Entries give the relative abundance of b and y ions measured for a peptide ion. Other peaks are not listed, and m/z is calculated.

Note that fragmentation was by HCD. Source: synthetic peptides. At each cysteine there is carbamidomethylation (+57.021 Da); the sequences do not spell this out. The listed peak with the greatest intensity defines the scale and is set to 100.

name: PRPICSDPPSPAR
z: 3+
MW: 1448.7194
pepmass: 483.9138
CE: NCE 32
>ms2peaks
175.119 [7] (y1)
232.653 [1] (b4++)
254.161 [23] (b2)
264.150 [15] (y5++)
312.677 [76] (y6++)
343.209 [10] (y3)
351.214 [1] (b3)
356.184 [3] (b6++)
413.697 [22] (b7++)
430.241 [15] (y4)
462.224 [4] (b8++)
464.298 [21] (b4)
527.294 [100] (y5)
602.793 [2] (b11++)
624.346 [84] (y6)
711.361 [5] (b6)
739.373 [1] (y7)
826.388 [76] (b7)
923.440 [2] (b8)

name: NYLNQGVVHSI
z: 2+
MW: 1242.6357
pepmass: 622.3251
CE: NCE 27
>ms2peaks
110.071 [3] (immonium H)
132.102 [2] (y1)
219.134 [6] (y2)
278.114 [72] (b2)
356.193 [36] (y3)
370.208 [1] (y7++)
391.198 [57] (b3)
427.230 [3] (y8++)
455.261 [22] (y4)
483.772 [7] (y9++)
505.241 [8] (b4)
513.262 [2] (b9++)
554.330 [7] (y5)
556.778 [4] (b10++)
565.304 [8] (y10++)
611.351 [40] (y6)
633.299 [7] (b5)
690.321 [2] (b6)
739.410 [17] (y7)
789.389 [2] (b7)
853.453 [100] (y8)
888.457 [1] (b8)
966.537 [97] (y9)
1025.516 [2] (b9)
1129.600 [2] (y10)

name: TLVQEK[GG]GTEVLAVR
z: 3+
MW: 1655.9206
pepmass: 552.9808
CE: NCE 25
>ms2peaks
175.119 [14] (y1)
215.139 [52] (b2)
229.658 [4] (y4++)
274.187 [3] (y2)
279.192 [3] (y5++)
314.207 [9] (b3)
345.224 [24] (y3)
442.266 [3] (b4)
458.309 [36] (y4)
543.817 [10] (y9++)
550.783 [5] (b9++)
557.377 [23] (y5)
571.309 [5] (b5)
600.317 [8] (b10++)
608.338 [12] (y10++)
656.859 [3] (b11++)
672.367 [22] (y11++)
686.420 [14] (y6)
721.902 [100] (y12++)
778.444 [5] (y13++)
787.467 [4] (y7)
813.446 [2] (b6)
844.489 [18] (y8)
1086.627 [5] (y9)
1100.558 [11] (b9)
1199.627 [4] (b10)
1215.669 [3] (y10)